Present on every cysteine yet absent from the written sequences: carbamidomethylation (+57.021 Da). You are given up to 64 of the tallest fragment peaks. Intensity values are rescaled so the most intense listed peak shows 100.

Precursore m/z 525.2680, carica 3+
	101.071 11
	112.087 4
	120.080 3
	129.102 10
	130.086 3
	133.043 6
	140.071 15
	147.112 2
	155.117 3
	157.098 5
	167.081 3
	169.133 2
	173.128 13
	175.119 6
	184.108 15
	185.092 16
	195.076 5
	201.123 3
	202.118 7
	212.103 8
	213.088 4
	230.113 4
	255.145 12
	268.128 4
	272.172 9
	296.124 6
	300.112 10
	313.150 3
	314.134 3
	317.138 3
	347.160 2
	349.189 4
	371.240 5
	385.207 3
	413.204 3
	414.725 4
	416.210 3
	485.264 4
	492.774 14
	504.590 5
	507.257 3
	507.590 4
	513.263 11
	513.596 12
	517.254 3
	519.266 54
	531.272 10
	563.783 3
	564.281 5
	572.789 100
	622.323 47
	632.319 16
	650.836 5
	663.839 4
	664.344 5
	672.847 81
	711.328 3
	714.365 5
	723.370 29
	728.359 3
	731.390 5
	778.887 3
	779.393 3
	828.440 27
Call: QTTVCRPVTCVPR (confidence 99%)
Mods: only the fixed ones
Chemical formula: C64H112N22O20S2
Bond coverage: 12 of 12
Precursor neutral mass: 1572.782 Da
Order not fixed by the main ion series: none
Peak identities: 175.119 is y1; 272.172 is y2; 371.240 is y3; 531.272 is y4; 632.319 is y5; 731.390 is y6; 828.440 is y7; 414.725 is y7++; 492.774 is y8++; 572.789 is y9++; 622.323 is y10++; 672.847 is y11++; 723.370 is y12++; 230.113 is b2; 255.145 is y2-NH3; 714.365 is y6-NH3; 563.783 is y9-H2O++; 564.281 is y9-NH3++; 663.839 is y11-H2O++; 212.103 is b2-H2O; 213.088 is b2-NH3; 313.150 is b3-H2O; 314.134 is b3-NH3; 413.204 is b4-NH3; 513.263 is b9-H2O++; 101.071 is a1; 202.118 is a2; 519.266 is precursor-H2O+++; 173.128 is int(TV-CO); 201.123 is int(TV); 317.138 is int(CR); 416.210 is int(VCR); 517.254 is int(TVCR); 112.087 is immonium R-NH3; 133.043 is immonium C(cam); 664.344 is y11-H2O++ isotope

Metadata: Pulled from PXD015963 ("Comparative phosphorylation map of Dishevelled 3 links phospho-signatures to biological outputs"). The sample was prepared from Homo sapiens. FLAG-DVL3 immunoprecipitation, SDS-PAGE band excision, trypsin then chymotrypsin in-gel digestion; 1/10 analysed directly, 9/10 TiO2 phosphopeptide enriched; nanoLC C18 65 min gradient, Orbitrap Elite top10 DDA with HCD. Experimental condition: strain: HEK293T; material: cells, anti-FLAG immunoprecipitate (DVL3 gel band); genotype: FLAG-DVL3 overexpression; treatment: Aurora A co-expression; extract: unenriched digest. The peptides come from proteins digested with trypsin. Mass spectrometer LTQ Orbitrap Elite, fragmentation HCD.